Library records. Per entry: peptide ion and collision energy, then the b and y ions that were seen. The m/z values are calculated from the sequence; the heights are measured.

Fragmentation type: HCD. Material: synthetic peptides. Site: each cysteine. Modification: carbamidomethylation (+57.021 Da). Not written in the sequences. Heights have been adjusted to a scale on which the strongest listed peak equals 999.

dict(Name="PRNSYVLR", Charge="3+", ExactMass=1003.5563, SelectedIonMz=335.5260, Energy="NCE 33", Mz=np.array([175.119, 184.606, 228.122, 254.161, 288.203, 368.204, 387.271, 454.259, 455.236, 550.335, 618.299, 637.367]), i=np.array([999, 60, 90, 290, 939, 230, 909, 80, 549, 120, 140, 20]), annotation=["y(1)", "b(3)^2+", "b(4)^2+", "b(2)", "y(2)", "b(3)", "y(3)", "y(7)^2+", "b(4)", "y(4)", "b(5)", "y(5)"])

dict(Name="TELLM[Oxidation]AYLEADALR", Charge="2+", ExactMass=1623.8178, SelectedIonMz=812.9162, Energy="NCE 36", Mz=np.array([175.119, 231.098, 288.203, 344.182, 359.240, 457.266, 474.267, 545.304, 674.347, 675.338, 787.431, 950.494, 951.486, 1021.531, 1168.567, 1281.651, 1394.735]), i=np.array([170, 999, 40, 410, 390, 70, 60, 230, 260, 50, 410, 480, 130, 679, 110, 30, 20]), annotation=["y(1)", "b(2)", "y(2)", "b(3)", "y(3)", "b(4)", "y(4)", "y(5)", "y(6)", "b(6)", "y(7)", "y(8)", "b(8)", "y(9)", "y(10)", "y(11)", "y(12)"])

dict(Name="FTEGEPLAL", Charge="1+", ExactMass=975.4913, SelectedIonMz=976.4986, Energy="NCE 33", Mz=np.array([203.139, 249.123, 316.223, 378.166, 413.276, 435.187, 564.230, 661.283, 774.367, 845.404]), i=np.array([160, 150, 130, 70, 999, 70, 80, 30, 50, 50]), annotation=["y(2)", "b(2)", "y(3)", "b(3)", "y(4)", "b(4)", "b(5)", "b(6)", "b(7)", "b(8)"])

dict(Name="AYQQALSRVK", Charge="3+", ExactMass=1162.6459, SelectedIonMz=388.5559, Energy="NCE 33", Mz=np.array([147.113, 235.108, 245.161, 246.181, 301.703, 337.221, 363.166, 401.251, 402.282, 465.280, 489.314, 491.225, 546.812, 602.398, 673.436, 801.494, 929.553]), i=np.array([143, 117, 26, 52, 104, 117, 52, 39, 117, 39, 999, 26, 39, 584, 882, 311, 13]), annotation=["y(1)", "b(2)", "y(4)^2+", "y(2)", "y(5)^2+", "y(6)^2+", "b(3)", "y(7)^2+", "y(3)", "y(8)^2+", "y(4)", "b(4)", "y(9)^2+", "y(5)", "y(6)", "y(7)", "y(8)"])

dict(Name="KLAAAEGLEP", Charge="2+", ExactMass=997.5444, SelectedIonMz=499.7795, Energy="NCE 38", Mz=np.array([116.071, 242.186, 313.223, 384.261, 455.298, 584.340, 641.362, 754.446, 883.488]), i=np.array([999, 10, 30, 30, 60, 40, 150, 90, 40]), annotation=["y(1)", "b(2)", "b(3)", "b(4)", "b(5)", "b(6)", "b(7)", "b(8)", "b(9)"])

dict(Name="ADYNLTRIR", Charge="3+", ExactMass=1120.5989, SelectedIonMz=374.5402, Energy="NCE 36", Mz=np.array([175.119, 187.071, 222.656, 273.180, 288.203, 329.722, 386.743, 444.304, 468.275, 525.788, 545.352, 658.436, 772.479]), i=np.array([799, 200, 30, 110, 260, 250, 450, 40, 999, 300, 180, 120, 140]), annotation=["y(1)", "b(2)", "y(3)^2+", "y(4)^2+", "y(2)", "y(5)^2+", "y(6)^2+", "y(3)", "y(7)^2+", "y(8)^2+", "y(4)", "y(5)", "y(6)"])